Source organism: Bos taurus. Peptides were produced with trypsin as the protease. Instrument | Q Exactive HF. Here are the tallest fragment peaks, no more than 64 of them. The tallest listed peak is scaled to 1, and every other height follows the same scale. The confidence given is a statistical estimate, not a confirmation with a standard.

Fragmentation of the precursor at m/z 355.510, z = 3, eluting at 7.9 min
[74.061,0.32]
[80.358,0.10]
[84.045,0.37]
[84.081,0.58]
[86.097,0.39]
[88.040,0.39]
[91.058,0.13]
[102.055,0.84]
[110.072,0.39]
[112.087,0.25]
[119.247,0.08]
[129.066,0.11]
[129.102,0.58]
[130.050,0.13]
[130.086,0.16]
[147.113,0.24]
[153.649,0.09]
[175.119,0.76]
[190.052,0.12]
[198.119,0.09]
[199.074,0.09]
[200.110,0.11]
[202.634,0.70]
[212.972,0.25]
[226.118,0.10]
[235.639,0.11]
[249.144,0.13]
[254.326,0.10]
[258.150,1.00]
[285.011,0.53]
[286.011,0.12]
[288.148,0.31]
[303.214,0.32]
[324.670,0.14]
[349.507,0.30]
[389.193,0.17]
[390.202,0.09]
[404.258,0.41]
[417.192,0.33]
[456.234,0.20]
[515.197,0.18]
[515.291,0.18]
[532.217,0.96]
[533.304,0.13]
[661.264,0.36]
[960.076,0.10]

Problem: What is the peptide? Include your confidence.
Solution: RMEDETKR (0.99)

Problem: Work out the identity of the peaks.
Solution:
mz,ion
175.12,y1
303.21,y2
404.26,y3
202.63,y3^2
533.30,y4
324.67,y5^2
389.19,y6^2
288.15,b2
417.19,b3
532.22,b4
661.26,b5
515.29,y4-H2O
258.15,y4-H2O^2
515.20,b4-NH3
349.51,prec-H2O^3
74.06,T immonium
84.05,E-H2O immonium
84.08,K-NH3 immonium
88.04,D immonium
102.06,E immonium
112.09,R-NH3 immonium

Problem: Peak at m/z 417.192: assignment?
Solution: You are looking at b3 at m/z 417.192, which corresponds to the first 3 residues (RME), charge 1+.

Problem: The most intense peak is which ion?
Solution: Peak at m/z 258.150, assigned y4-H2O^2: the last 4 residues (ETKR), charge 2+ after loss of water.